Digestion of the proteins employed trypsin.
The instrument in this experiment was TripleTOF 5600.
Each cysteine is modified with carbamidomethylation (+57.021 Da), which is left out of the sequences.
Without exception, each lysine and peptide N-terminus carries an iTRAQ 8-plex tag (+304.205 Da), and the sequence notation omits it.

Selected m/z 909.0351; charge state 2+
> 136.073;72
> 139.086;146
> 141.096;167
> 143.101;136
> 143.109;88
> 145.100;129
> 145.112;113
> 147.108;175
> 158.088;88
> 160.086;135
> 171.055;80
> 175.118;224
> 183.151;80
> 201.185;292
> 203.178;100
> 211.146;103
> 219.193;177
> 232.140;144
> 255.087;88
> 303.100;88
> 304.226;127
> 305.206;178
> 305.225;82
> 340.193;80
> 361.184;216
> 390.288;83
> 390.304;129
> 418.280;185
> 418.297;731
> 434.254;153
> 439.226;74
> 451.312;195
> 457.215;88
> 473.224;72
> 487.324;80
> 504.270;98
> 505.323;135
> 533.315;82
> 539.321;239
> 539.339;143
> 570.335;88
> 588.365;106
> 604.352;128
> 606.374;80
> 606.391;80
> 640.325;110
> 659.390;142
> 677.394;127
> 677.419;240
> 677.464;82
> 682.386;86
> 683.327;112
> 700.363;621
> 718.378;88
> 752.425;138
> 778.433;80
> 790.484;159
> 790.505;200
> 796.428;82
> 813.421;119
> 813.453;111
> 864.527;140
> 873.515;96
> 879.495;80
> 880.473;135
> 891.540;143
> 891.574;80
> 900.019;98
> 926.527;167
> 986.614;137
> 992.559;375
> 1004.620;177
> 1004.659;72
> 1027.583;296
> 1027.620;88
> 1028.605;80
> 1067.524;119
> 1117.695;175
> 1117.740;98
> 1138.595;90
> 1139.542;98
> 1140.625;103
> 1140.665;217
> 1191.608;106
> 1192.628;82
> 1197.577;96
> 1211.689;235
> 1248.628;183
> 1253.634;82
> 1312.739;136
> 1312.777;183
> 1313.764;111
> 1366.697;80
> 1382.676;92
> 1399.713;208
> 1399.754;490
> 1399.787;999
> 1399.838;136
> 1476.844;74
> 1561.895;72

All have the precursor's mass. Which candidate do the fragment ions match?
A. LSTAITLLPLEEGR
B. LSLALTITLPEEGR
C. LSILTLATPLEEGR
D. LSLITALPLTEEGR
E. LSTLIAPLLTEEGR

LSTAITLLPLEEGR, listed as A.

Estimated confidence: firm
Matched peaks:
175.12: y(1)
183.15: int LP-28
211.15: int LP
232.14: y(2)
361.18: y(3)
390.30: a(1)
418.30: b(1)
487.32: b(2)-18
505.32: b(2)
588.37: b(3)-18
606.37: b(3)
659.39: b(4)-18
677.42: b(4)
683.33: y(6)-17
700.36: y(6)
790.51: b(5)
796.43: y(7)-17
813.45: y(7)
891.54: b(6)
900.02: precursor-18^2
926.53: y(8)
986.61: b(7)-18
1004.62: b(7)
1027.58: y(9)
1117.70: b(8)
1140.67: y(10)
1211.69: y(11)
1312.74: y(12)
1399.79: y(13)